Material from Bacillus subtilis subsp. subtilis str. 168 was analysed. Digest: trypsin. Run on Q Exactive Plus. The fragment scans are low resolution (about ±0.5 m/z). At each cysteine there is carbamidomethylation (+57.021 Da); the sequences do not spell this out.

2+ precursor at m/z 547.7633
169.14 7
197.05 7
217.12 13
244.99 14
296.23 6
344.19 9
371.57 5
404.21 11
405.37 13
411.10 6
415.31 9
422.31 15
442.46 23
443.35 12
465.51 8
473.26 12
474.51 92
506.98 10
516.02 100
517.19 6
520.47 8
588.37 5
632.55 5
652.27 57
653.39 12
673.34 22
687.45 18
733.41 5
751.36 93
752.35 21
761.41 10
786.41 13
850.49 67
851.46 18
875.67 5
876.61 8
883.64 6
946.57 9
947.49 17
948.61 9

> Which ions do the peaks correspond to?
751.36: y6, 474.51: y8++, 850.49: y7, 652.27: y5, 673.34: b6, 752.35: y6 13C, 851.46: y7 13C, 947.49: y8, 422.31: y3, 217.12: a2, 653.39: y5 13C, 404.21: y3-H2O, 344.19: b3, 415.31: a4, 948.61: y8 13C, 733.41: y6-H2O

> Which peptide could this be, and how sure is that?
FPVVDDQM(ox)K
ID confidence: very high

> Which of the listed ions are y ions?
y3, y5, y6, y7 and y8.

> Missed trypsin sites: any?
No site was missed.

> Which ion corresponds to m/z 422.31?
You are looking at y3 at m/z 422.31, which corresponds to the last 3 residues (QMK), charge 1+.